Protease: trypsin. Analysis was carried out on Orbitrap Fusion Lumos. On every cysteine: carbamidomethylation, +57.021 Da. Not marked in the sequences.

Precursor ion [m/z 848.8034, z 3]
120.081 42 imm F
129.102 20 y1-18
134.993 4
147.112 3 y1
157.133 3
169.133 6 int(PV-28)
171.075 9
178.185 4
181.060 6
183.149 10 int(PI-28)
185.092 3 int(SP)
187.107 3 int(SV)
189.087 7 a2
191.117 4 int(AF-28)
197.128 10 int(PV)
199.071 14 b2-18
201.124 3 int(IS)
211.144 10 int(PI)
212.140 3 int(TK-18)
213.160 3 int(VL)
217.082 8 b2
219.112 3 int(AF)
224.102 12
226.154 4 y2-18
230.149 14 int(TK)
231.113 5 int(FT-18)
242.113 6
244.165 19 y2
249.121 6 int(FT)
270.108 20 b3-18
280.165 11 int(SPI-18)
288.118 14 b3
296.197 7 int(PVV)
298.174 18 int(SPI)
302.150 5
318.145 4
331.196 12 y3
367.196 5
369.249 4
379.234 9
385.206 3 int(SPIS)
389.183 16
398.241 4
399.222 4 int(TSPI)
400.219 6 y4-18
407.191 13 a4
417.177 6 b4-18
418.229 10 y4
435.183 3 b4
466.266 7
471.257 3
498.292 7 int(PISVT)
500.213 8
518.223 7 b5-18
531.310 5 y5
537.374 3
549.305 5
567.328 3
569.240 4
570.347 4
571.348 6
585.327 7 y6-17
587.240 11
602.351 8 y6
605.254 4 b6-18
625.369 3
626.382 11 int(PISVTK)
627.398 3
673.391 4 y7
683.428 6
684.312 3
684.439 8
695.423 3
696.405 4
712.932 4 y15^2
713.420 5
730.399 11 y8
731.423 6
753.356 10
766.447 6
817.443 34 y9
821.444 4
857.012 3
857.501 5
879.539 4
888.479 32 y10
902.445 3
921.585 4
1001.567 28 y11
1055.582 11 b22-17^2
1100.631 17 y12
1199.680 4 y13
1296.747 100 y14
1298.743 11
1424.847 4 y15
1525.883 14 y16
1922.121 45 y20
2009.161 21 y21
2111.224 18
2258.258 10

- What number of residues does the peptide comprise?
  It has 26 residues.

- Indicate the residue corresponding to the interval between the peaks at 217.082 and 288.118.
  The gap equals 71.036 and corresponds to alanine (A), which has a residue mass of 71.037.

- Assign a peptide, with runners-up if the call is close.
  ESAFTSPISVTKPVVLASGAALSSPK (confident)

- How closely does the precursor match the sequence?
  The m/z calculates to 848.8022, so the error is +1.5 ppm.

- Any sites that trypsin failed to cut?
  Missed cleavages: none.

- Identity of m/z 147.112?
  m/z 147.112 is identified as y1, representing the last residue (K), charge 1+.